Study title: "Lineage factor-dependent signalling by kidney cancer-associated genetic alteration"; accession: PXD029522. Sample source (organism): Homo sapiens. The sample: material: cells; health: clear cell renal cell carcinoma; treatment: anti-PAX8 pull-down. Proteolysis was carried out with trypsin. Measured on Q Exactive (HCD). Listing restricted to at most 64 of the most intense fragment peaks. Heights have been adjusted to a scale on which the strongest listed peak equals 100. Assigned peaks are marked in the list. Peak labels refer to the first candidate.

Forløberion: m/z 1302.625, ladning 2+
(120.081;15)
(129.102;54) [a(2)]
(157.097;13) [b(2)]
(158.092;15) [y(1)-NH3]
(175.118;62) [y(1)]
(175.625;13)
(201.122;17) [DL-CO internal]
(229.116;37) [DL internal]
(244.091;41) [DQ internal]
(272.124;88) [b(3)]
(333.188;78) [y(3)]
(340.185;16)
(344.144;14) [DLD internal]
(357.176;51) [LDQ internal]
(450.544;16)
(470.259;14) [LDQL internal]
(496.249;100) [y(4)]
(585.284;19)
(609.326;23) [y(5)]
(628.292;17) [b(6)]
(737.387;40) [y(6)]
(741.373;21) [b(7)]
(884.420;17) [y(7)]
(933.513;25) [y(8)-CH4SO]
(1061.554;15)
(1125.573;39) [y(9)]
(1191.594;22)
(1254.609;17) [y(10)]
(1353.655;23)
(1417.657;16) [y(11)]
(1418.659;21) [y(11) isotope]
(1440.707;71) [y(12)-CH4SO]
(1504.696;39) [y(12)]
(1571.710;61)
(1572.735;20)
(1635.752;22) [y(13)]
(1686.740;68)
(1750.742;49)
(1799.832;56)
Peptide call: GVDLDQLLDMSYEQLM(ox)QLYSAR, very high, 99%
Mods: oxidation on M16
Chemical formula: C112H178N28O39S2
Protein: Small ribosomal subunit protein uS19 (RPS15, P62841)
Neutral mass: 2603.235 Da
Order not shown by the fragments: G1-V2, L4-Q6, L8-D9, Q14-L15, S20-A21